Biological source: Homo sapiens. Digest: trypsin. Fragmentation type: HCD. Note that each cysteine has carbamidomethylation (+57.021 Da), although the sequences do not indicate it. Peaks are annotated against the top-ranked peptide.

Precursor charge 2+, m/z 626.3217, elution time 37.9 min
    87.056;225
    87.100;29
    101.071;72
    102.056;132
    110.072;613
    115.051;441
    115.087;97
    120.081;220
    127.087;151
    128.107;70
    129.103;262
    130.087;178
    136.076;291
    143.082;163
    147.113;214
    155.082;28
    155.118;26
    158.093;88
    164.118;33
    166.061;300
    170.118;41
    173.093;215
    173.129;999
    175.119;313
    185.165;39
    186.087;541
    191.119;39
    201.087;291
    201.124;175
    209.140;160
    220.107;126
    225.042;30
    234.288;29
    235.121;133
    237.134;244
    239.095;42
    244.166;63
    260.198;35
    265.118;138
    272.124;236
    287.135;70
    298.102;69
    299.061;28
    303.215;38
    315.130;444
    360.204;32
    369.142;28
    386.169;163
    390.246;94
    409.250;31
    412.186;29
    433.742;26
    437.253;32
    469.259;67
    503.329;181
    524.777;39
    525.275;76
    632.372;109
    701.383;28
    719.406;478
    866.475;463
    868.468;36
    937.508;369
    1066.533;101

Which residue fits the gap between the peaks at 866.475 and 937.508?
They sit 71.033 apart, and that matches alanine (A) (residue mass 71.037).

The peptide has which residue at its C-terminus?
Arginine, R.

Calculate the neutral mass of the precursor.
1250.629 Da. Working: subtract the proton mass 1.00728 from the m/z, then multiply by 2.

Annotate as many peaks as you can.
175.119 is y1 | 303.215 is y2 | 390.246 is y3 | 503.329 is y4 | 632.372 is y5 | 719.406 is y6 | 360.204 is y6^2 | 866.475 is y7 | 433.742 is y7^2 | 937.508 is y8 | 469.259 is y8^2 | 115.051 is b1 | 186.087 is b2 | 315.130 is b3 | 386.169 is b4 | 524.777 is y9-H2O^2 | 525.275 is y9-NH3^2 | 87.056 is a1 | 158.093 is a2 | 287.135 is a3 | 173.093 is internal AE-CO | 173.129 is internal LS-CO | 201.087 is internal AE | 201.124 is internal LS | 272.124 is internal AEA | 102.056 is imm. E | 120.081 is imm. F

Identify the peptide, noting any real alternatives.
[+43.0058]-AAEAFSELSKR, probability 99%